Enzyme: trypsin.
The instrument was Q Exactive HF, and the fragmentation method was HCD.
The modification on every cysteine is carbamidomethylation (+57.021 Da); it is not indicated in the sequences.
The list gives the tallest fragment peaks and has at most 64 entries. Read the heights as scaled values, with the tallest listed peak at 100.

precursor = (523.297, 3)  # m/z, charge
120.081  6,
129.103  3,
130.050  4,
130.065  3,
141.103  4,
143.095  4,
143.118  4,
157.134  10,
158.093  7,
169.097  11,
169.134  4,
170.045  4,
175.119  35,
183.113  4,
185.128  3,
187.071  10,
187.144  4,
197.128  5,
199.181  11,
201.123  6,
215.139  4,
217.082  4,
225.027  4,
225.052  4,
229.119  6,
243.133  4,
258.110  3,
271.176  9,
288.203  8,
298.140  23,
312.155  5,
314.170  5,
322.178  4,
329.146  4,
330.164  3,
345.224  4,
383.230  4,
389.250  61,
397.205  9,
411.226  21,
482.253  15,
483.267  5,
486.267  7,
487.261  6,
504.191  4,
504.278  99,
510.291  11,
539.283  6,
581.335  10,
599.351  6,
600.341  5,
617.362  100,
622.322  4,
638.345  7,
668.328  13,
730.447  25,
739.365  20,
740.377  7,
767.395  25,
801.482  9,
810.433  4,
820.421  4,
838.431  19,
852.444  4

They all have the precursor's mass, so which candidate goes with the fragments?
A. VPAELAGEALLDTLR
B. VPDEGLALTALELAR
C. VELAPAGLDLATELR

Answer: A
b and y ions matched in the spectrum: 14 for A, 3 for B and 6 for C.

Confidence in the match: 99%
Fragment annotation: internal PA-CO at 141.103, internal LA-CO at 157.134, y1-NH3 at 158.093, internal PA at 169.097, a2 at 169.134, y1 at 175.119, internal LA at 185.128, internal GE at 187.071, internal TL-CO at 187.144, b2 at 197.128, internal LD-CO at 201.123, internal TL at 215.139, internal DT at 217.082, internal LD at 229.119, internal EL at 243.133, internal AGE at 258.110, y2-NH3 at 271.176, y2 at 288.203, internal PAE at 298.140, internal LDT-H2O at 312.155, internal AEL at 314.170, internal AGEA at 329.146, internal LDT at 330.164, y3 at 389.250, b4 at 397.205, internal PAEL at 411.226, y4-H2O at 486.267, y4 at 504.278, b5 at 510.291, internal PAELAG at 539.283, b6 at 581.335, y5-H2O at 599.351, y5-NH3 at 600.341, y5 at 617.362, b7 at 638.345, y6 at 730.447, b8 at 767.395, y7 at 801.482, a9 at 810.433, b9-H2O at 820.421, b9 at 838.431